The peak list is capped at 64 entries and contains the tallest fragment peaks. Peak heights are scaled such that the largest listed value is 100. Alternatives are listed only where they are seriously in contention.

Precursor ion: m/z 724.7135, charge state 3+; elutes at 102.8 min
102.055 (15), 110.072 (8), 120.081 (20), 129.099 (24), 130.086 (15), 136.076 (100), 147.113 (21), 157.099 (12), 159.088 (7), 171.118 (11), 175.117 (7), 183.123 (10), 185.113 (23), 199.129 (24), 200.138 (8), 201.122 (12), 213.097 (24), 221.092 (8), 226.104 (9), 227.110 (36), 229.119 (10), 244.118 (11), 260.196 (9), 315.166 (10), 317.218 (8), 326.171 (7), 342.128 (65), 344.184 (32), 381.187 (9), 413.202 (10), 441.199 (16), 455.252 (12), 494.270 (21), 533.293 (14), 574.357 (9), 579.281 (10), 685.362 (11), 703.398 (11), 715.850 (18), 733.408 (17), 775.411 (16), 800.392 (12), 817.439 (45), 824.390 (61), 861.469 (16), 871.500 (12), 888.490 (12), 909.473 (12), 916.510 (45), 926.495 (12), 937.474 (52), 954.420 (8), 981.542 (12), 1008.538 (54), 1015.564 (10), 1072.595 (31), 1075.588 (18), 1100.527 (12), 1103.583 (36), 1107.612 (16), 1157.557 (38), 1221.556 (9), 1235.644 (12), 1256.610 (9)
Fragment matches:
m/z 147.113: y1
m/z 260.196: y2
m/z 574.357: y5
m/z 703.398: y6
m/z 817.439: y7
m/z 916.510: y8
m/z 1015.564: y9
m/z 1072.595: y10
m/z 1235.644: y11
m/z 1008.538: y19 2+
m/z 157.099: b2
m/z 381.187: b4
m/z 494.270: b5
m/z 824.390: b9
m/z 937.474: b10
m/z 1100.527: b11
m/z 1157.557: b12
m/z 579.281: b12 2+
m/z 1256.610: b13
m/z 130.086: y1-NH3
m/z 909.473: a10
m/z 201.122: internal SL
m/z 221.092: internal YG
m/z 229.119: internal DI
m/z 315.166: internal NSL
m/z 102.055: E immonium
m/z 110.072: H immonium
m/z 136.076: Y immonium
Best hit: VGSHITGGDIYGVVNENSLIK
P(correct): 99%
PTMs: none | Elemental formula: C95H154N26O32 | Calculated mass: 2171.1222 Da | Precursor mass error: -1.6 ppm | Share of listed intensity explained: 52% | Backbone bonds with an ion: 13 of 20 | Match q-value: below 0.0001 | Protein: V-type proton ATPase catalytic subunit A (ATP6V1A, Q90647) | Residues: 143-163 | Species: Gallus gallus | Precursor neutral mass: 2171.119 Da | Residues the ladder does not order: V1-G2, S3-H4, T6-D9, N17-L19

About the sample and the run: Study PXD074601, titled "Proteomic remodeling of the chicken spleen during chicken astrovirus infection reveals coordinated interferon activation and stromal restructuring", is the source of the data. The sample was prepared from Gallus gallus. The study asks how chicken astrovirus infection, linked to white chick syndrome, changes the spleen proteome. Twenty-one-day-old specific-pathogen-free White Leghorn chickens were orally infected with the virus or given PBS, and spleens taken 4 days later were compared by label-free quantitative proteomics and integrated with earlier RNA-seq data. Sample details: strain: specific-pathogen-free White Leghorn; material: spleen; time: 4 days post-infection. Digestion enzyme: trypsin. Acquisition instrument: Q Exactive.